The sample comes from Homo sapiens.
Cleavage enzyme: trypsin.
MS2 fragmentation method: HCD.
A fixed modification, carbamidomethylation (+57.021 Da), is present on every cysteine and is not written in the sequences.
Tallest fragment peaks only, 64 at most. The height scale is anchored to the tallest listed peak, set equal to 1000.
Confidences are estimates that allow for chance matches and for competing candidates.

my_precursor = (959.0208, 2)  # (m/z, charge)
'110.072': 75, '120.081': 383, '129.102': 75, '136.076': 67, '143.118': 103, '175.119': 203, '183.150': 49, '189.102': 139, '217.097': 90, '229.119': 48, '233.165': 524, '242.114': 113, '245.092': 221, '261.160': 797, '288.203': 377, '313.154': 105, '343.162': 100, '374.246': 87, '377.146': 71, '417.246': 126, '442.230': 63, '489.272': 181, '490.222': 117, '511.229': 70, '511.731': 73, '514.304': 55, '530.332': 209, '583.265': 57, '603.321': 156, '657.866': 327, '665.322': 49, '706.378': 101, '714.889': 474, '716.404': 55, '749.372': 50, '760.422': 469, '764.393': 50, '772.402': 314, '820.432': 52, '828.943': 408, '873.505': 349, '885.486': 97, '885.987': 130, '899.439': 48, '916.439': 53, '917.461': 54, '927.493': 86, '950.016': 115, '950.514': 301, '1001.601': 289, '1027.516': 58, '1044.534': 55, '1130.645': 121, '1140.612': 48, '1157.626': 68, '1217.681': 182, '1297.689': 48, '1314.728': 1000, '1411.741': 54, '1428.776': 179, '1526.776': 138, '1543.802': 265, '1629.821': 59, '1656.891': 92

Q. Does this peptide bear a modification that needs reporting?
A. None.

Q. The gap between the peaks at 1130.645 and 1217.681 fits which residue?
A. For a gap of 87.036, the match is serine (S), with residue mass 87.032.

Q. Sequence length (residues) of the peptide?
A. It contains 16 residues.

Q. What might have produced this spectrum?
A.
1. FLIDNPSEKITEIELR (confidence 0.99)

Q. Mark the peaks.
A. 120.081 [immonium F] | 175.119 [y1] | 229.119 [ID internal] | 233.165 [a2] | 261.160 [b2] | 288.203 [y2] | 343.162 [IDN internal] | 374.246 [b3] | 417.246 [y3] | 442.230 [PSEK internal] | 489.272 [b4] | 530.332 [y4] | 603.321 [b5] | 657.866 [y11++] | 706.378 [y12-NH3++] | 714.889 [y12++] | 760.422 [y6] | 772.402 [y13++] | 820.432 [y14-NH3++] | 828.943 [y14++] | 873.505 [y7] | 885.486 [y15++] | 885.987 [y15++ iso1] | 916.439 [b8] | 950.016 [precursor-H2O++] | 950.514 [precursor-NH3++] | 1001.601 [y8] | 1027.516 [b9-NH3] | 1044.534 [b9] | 1130.645 [y9] | 1157.626 [b10] | 1217.681 [y10] | 1297.689 [y11-NH3] | 1314.728 [y11] | 1411.741 [y12-NH3] | 1428.776 [y12] | 1526.776 [y13-NH3] | 1543.802 [y13] | 1629.821 [b14] | 1656.891 [y14]

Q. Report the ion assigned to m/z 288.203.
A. m/z 288.203 is due to y2, that is, the last 2 residues (LR), charge 1+.

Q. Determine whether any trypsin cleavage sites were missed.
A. 1 missed: after K9.

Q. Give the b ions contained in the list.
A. b2, b3, b4, b5, b8, b9, b10 and b14.

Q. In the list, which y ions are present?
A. y1, y2, y3, y4, y6, y7, y8, y9, y10, y11, y12, y13, y14 and y15.